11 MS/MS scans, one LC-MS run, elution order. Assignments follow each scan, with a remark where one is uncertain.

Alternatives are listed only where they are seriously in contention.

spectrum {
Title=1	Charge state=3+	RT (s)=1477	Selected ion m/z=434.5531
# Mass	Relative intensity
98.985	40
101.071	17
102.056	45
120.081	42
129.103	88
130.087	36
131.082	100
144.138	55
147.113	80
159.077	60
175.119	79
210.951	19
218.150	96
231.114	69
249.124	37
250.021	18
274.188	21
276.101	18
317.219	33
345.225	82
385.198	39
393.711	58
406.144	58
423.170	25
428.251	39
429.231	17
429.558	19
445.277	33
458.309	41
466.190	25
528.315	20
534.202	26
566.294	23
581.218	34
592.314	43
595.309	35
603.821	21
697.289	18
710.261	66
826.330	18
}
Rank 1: EERQN[+0.9840]GEIAVR (likely); else EERQ[+0.9840]NGEIAVR (long shot)
These differ only in where the modification sits.
Organism: Ectocarpus siliculosus; Measured neutral mass: 1300.637 Da
Matched peaks for the first candidate:
m/z 101.071: immonium Q
m/z 102.056: a1
m/z 175.119: y1
m/z 274.188: y2
m/z 345.225: y3
m/z 458.309: y4
m/z 697.289: b6-H2O
m/z 826.330: b7-H2O

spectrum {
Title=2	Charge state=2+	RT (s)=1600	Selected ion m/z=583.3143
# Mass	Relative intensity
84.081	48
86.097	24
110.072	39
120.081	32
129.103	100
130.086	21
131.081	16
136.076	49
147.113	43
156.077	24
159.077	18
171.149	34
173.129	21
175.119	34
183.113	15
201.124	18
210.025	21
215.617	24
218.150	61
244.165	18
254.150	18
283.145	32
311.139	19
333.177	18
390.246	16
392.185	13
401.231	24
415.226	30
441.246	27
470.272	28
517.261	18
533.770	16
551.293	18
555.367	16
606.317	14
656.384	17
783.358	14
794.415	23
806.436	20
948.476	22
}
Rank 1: KGNSLYAVN[+0.9840]AK (likely)
Measured neutral mass: 1164.614 Da
Matched peaks:
m/z 84.081: immonium K-NH3
m/z 86.097: immonium L/I
m/z 129.103: y1-H2O
m/z 130.086: y1-NH3
m/z 136.076: immonium Y
m/z 147.113: y1
m/z 201.124: y2-NH3
m/z 218.150: y2
m/z 283.145: b3-NH3
m/z 333.177: y3
m/z 415.226: y4-NH3
m/z 948.476: b9

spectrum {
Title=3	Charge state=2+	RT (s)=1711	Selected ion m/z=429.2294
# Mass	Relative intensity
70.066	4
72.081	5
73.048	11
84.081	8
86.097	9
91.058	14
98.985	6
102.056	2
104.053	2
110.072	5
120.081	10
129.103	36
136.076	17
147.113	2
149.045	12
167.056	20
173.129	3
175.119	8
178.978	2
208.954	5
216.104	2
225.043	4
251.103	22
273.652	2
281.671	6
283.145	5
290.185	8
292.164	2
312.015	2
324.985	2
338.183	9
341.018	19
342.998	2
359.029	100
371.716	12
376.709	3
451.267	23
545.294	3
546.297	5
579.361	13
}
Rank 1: not identified
Measured neutral mass: 856.444 Da

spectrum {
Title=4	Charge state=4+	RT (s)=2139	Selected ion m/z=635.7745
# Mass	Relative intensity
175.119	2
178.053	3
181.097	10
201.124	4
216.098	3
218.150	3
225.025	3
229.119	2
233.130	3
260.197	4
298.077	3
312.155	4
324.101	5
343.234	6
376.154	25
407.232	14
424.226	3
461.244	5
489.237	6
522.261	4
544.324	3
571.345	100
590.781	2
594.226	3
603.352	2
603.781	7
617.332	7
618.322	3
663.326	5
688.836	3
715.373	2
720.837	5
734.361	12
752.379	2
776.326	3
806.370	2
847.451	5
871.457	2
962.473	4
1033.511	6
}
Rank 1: YC[+57.0215]TNMEKGDPYM[+15.9949]ADIANNC[+57.0215]KK as its M+1 isotope (very likely)
Matched intensity: 18%; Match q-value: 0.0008; Organism: Ectocarpus siliculosus; Measured neutral mass: 2539.069 Da (M+1 peak)
Matched peaks:
m/z 324.101: b2
m/z 424.226: y7++
m/z 590.781: y10++
m/z 663.326: y5
m/z 688.836: y12-CH4SO++
m/z 720.837: y12++
m/z 734.361: y6
m/z 847.451: y7
m/z 962.473: y8
m/z 1033.511: y9

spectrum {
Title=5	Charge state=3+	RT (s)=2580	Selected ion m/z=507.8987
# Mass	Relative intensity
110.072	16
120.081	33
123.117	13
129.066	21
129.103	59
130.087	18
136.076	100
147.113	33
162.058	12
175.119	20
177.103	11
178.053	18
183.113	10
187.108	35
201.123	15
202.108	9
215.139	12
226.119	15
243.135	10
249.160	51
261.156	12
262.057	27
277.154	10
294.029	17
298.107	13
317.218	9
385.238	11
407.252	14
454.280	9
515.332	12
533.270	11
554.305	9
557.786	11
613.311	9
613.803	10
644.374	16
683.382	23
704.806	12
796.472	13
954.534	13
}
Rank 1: LDC[+71.0371]DSHQFLMNK (long shot)
Measured neutral mass: 1520.674 Da
Matched peaks:
m/z 110.072: immonium H
m/z 120.081: immonium F
m/z 129.103: y1-H2O
m/z 130.087: y1-NH3
m/z 147.113: y1
m/z 201.123: a2
m/z 261.156: y2
m/z 704.806: y11++

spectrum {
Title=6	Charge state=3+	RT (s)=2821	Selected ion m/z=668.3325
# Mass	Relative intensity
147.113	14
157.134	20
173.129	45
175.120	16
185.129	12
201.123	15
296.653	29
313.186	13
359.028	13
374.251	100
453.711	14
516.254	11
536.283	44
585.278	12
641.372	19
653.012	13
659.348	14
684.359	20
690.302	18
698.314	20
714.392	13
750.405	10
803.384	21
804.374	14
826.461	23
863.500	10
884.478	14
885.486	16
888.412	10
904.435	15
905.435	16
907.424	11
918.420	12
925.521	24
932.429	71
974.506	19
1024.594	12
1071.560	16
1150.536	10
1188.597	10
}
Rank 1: TVN[+0.9840]GSGINASFAVHQDVTGK (toss-up); else TVNGSGIN[+0.9840]ASFAVHQDVTGK (long shot)
Measured neutral mass: 2001.976 Da
Matched peaks for the first candidate:
m/z 147.113: y1
m/z 173.129: a2
m/z 201.123: b2
m/z 1188.597: y11

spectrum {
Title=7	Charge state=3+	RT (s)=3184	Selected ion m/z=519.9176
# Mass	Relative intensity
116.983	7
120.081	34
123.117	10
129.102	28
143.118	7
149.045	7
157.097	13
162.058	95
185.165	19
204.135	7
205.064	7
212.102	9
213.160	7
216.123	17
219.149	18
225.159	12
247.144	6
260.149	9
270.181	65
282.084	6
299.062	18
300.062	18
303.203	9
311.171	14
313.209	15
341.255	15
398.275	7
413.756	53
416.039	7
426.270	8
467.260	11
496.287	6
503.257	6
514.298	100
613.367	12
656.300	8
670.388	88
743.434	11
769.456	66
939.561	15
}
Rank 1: unassigned
Measured neutral mass: 1556.731 Da

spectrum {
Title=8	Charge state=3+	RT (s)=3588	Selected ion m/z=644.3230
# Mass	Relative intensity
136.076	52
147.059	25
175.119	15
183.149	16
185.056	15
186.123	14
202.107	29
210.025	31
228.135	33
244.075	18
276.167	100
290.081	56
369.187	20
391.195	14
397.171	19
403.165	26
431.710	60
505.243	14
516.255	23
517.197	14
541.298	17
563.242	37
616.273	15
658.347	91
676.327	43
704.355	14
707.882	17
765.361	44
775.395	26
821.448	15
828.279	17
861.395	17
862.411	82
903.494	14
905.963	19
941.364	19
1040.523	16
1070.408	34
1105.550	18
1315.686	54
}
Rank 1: C[+71.0371]DLNVPLSDKVIGDDTR (likely)
Measured neutral mass: 1929.947 Da
Matched peaks:
m/z 147.059: a1
m/z 175.119: y1
m/z 228.135: LN internal
m/z 276.167: y2
m/z 290.081: b2
m/z 391.195: y3
m/z 403.165: b3
m/z 541.298: PLSDK internal
m/z 563.242: y5
m/z 616.273: b5
m/z 658.347: y12++
m/z 676.327: y6
m/z 707.882: y13++
m/z 775.395: y7
m/z 821.448: y15++
m/z 903.494: y8
m/z 1105.550: y10
m/z 1315.686: y12

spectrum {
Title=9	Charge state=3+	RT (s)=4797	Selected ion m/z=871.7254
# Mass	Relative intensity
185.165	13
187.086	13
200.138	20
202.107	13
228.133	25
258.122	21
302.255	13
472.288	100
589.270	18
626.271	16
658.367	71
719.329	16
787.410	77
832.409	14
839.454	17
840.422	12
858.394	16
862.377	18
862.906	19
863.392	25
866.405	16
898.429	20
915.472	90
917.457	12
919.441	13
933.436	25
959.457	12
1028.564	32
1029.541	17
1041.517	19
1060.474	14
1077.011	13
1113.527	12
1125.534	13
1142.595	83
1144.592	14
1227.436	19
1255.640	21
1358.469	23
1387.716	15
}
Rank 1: DM[+15.9949]KFDASDEDGMINLQEWPTVR (likely); else DMKFDASDEDGM[+15.9949]INLQEWPTVR (long shot)
These differ only in where the modification sits.
Organism: Ectocarpus siliculosus; Measured neutral mass: 2612.154 Da
Matched peaks for the first candidate:
m/z 228.133: y4-NH3++
m/z 472.288: y4
m/z 658.367: y5
m/z 787.410: y6
m/z 898.429: y7-NH3
m/z 915.472: y7
m/z 1028.564: y8
m/z 1142.595: y9
m/z 1227.436: b11
m/z 1358.469: b12

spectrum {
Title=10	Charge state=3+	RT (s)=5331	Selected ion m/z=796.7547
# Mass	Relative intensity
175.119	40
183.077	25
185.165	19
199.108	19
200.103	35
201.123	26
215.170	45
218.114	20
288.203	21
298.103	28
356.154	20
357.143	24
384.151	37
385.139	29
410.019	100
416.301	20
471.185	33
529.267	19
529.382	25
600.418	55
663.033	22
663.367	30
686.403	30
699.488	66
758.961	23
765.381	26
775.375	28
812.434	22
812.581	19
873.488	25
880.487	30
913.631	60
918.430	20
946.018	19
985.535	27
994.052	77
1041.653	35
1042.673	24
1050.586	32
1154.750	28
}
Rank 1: QADSPGSNN[+0.9840]GTGFLQTLVALKLR (very likely); else QADSPGSN[+0.9840]NGTGFLQTLVALKLR (long shot)
These differ only in where the modification sits.
Matched intensity: 49%; Organism: Ectocarpus siliculosus; Measured neutral mass: 2387.242 Da
Matched peaks for the first candidate:
m/z 175.119: y1
m/z 183.077: b2-NH3
m/z 200.103: b2
m/z 288.203: y2
m/z 298.103: b3-NH3
m/z 356.154: PGSN internal
m/z 357.143: DSPG internal
m/z 384.151: b4-H2O
m/z 385.139: b4-NH3
m/z 416.301: y3
m/z 471.185: PGSNN[+0.9840] internal
m/z 529.382: y4
m/z 600.418: y5
m/z 699.488: y6
m/z 758.961: y14++
m/z 812.581: y7
m/z 985.535: y19-NH3++
m/z 994.052: y19++
m/z 1154.750: y10

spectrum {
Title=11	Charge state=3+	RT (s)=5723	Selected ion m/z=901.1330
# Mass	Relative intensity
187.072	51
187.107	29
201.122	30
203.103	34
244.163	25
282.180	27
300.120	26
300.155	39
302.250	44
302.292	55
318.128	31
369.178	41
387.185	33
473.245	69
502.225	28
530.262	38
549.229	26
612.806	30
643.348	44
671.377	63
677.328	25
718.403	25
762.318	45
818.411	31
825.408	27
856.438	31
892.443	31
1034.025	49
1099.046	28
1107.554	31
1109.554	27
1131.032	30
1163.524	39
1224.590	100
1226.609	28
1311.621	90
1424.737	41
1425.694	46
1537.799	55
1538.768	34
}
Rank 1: GELSVFPTTMVLLSPC[+57.0215]LHMLPNSR as its M+2 isotope (very likely)
Matched intensity: 53%; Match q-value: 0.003; Organism: Ectocarpus siliculosus; Measured neutral mass: 2700.377 Da (M+2 peak)
Matched peaks:
m/z 187.072: b2
m/z 187.107: SV internal
m/z 201.122: LS internal
m/z 203.103: TT internal
m/z 300.155: b3
m/z 369.178: b4-H2O
m/z 387.185: b4
m/z 473.245: y4
m/z 530.262: PTTMV internal
m/z 612.806: y10++
m/z 643.348: PTTMVL internal
m/z 1034.025: y18++
m/z 1099.046: y19-NH3++
m/z 1107.554: y19++
m/z 1224.590: y10
m/z 1311.621: y11
m/z 1424.737: y12
m/z 1537.799: y13

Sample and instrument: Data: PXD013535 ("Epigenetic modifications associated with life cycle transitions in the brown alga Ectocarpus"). Sample origin: Ectocarpus siliculosus. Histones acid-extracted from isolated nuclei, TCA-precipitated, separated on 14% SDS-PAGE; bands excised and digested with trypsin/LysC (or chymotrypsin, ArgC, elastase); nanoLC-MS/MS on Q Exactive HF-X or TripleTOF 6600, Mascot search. The sample: strain: Ec32; material: histones from isolated nuclei; extract: acid-extracted histones, SDS-PAGE gel band, protease digest. Enzyme: trypsin. Fragmentation: HCD; instrument: Q Exactive HF-X.